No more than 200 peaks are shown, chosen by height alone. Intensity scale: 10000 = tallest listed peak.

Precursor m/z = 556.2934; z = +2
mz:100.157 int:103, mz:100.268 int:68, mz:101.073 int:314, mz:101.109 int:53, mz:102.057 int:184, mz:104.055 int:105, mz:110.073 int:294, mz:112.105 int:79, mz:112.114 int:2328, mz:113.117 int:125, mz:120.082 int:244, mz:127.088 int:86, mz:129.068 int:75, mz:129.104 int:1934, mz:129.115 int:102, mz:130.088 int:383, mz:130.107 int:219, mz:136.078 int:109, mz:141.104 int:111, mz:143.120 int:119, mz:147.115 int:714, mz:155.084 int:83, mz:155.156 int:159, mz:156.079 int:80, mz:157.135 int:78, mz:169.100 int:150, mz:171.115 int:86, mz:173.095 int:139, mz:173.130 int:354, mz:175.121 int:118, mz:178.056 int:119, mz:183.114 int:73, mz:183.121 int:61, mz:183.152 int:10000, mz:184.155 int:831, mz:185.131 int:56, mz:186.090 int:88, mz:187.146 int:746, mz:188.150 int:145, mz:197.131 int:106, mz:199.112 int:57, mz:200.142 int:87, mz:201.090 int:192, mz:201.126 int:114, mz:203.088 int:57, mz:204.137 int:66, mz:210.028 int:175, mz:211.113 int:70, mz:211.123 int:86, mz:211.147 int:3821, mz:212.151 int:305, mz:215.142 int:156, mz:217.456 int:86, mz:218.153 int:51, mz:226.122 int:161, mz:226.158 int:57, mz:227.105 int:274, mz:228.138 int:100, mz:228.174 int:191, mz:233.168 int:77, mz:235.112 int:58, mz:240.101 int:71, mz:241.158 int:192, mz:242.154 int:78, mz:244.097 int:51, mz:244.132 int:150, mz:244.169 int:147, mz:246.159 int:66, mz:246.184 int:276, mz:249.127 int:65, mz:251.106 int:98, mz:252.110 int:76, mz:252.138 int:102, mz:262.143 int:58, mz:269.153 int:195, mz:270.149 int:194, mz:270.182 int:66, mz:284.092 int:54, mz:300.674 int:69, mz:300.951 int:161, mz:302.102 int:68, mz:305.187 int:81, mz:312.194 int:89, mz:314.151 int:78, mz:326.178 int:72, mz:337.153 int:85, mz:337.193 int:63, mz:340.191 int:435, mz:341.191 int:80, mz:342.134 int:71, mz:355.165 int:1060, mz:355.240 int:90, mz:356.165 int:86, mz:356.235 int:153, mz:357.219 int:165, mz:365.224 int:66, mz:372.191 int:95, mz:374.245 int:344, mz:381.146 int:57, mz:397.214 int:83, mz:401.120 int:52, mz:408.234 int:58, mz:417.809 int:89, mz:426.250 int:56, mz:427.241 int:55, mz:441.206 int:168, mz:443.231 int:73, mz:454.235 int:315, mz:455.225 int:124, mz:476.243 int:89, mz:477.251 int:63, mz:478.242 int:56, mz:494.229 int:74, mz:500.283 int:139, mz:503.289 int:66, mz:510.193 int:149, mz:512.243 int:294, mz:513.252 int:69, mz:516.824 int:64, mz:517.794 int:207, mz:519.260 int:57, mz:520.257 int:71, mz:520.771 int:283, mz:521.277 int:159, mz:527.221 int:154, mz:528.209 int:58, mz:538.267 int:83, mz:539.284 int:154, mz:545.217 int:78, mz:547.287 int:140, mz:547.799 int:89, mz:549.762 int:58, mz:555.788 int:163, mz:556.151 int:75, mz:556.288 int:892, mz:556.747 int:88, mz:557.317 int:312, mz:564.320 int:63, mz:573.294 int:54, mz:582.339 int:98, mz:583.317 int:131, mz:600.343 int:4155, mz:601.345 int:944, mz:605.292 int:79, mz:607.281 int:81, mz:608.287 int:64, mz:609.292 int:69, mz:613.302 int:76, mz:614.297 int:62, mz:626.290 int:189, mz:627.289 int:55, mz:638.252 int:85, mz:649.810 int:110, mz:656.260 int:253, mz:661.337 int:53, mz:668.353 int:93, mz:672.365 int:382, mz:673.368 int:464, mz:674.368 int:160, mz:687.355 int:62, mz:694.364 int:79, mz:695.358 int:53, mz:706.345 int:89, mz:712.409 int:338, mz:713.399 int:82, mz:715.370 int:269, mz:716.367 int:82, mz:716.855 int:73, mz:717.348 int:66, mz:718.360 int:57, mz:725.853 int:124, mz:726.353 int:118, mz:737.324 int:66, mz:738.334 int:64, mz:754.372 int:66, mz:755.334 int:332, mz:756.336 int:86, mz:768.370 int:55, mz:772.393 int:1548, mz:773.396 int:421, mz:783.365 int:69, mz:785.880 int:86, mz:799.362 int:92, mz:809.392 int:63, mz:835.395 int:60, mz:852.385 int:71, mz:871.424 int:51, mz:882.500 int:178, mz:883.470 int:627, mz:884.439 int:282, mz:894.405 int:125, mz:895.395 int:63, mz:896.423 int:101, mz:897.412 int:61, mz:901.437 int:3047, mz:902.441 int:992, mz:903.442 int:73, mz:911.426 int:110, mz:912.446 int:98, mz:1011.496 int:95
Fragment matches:
101.073 → immonium Q
101.109 → immonium K
102.057 → immonium E
129.104 → y1-H2O
130.088 → y1-NH3
130.107 → y1-H2O iso1
147.115 → y1
183.152 → a2
184.155 → a2 iso1
199.112 → internal PE-CO
200.142 → internal QV-CO
211.147 → b2
212.151 → b2 iso1
227.105 → internal PE
228.138 → internal QV
228.174 → y2-H2O
246.184 → y2
284.092 → internal EGD-H2O
300.674 → y5 2+
302.102 → internal EGD
312.194 → a3
337.153 → internal PEQ-H2O
340.191 → b3
341.191 → b3 iso1
342.134 → internal DPE
355.165 → internal PEQ
356.165 → internal PEQ iso1
356.235 → y3-H2O
357.219 → y3-NH3
374.245 → y3
397.214 → b4
454.235 → internal PEQV
494.229 → b5-H2O
503.289 → y4
512.243 → b5
513.252 → b5 iso1
547.287 → parent-H2O 2+
583.317 → y5-NH3
600.343 → y5
601.345 → y5 iso1
609.292 → b6
715.370 → y6
716.367 → y6 iso1
772.393 → y7
773.396 → y7 iso1
901.437 → y8
902.441 → y8 iso1
903.442 → y8 iso2
Candidates, best first:
1. (+26)-ALEGDPEQVK - 0.85
2. other - 0.15
Calculated mass: 1110.5557 Da; Share of listed intensity explained: 63%; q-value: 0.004; Precursor neutral mass: 1110.572 Da; Order not fixed by the main ion series: A1-L2

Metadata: Digestion was done with trypsin. MS instrument: Q Exactive HF-X | fragmentation: HCD.